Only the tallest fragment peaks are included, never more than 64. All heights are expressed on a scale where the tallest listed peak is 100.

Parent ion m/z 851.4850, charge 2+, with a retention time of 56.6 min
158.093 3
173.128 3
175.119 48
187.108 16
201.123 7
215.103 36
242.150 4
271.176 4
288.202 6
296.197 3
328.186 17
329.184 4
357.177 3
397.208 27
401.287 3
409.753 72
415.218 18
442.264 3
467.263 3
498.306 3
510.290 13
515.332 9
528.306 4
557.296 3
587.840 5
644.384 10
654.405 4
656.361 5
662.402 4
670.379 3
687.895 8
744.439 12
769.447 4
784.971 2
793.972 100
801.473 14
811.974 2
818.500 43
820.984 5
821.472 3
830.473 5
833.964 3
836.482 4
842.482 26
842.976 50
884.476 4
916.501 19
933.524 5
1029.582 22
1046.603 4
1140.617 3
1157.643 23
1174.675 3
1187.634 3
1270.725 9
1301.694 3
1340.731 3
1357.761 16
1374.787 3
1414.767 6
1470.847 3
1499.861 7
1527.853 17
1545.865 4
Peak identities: y(1)-NH3+ at 158.09, internal LS-CO at 173.13, y(1)+ at 175.12, a(2)+ at 187.11, internal LS at 201.12, b(2)+ at 215.10, internal LQ at 242.15, y(2)-NH3+ at 271.18, y(2)+ at 288.20, b(3)+ at 328.19, internal SLQ at 329.18, internal QLD at 357.18, b(4)-H2O+ at 397.21, y(3)+ at 401.29, b(4)+ at 415.22, internal LSLQ at 442.26, y(7)++ at 467.26, y(4)-NH3+ at 498.31, b(5)-H2O+ at 510.29, y(4)+ at 515.33, b(5)+ at 528.31, y(9)++ at 587.84, y(10)++ at 644.38, y(5)-NH3+ at 654.41, b(6)+ at 656.36, y(11)++ at 687.90, y(12)++ at 744.44, b(7)+ at 769.45, y(13)-H2O++ at 784.97, y(13)++ at 793.97, y(6)-NH3+ at 801.47, y(6)+ at 818.50, precursor-H2O++ at 842.48, precursor-NH3++ at 842.98, b(8)+ at 884.48, y(7)-NH3+ at 916.50, y(7)+ at 933.52, y(8)-NH3+ at 1029.58, y(8)+ at 1046.60, y(9)-NH3+ at 1157.64, y(9)+ at 1174.68, b(10)+ at 1187.63, y(10)-NH3+ at 1270.73, b(11)+ at 1301.69, y(11)-NH3+ at 1357.76, y(11)+ at 1374.79, b(12)+ at 1414.77, y(12)-NH3+ at 1470.85, a(13)+ at 1499.86, b(13)+ at 1527.85
Putative peptide: DVLSLQLDFRNILR, near certain
Mods: none
Molecular formula: C76H128N22O22
Precursor mass error: -1.1 ppm
Explained intensity: 85%
Bonds covered: 12 of 13
Precursor neutral mass: 1700.955 Da

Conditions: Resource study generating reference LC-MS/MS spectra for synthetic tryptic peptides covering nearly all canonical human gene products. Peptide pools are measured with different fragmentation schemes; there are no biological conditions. Experimental condition: run type: standard. Acquired with HCD fragmentation. Origin: chemical peptide synthesis.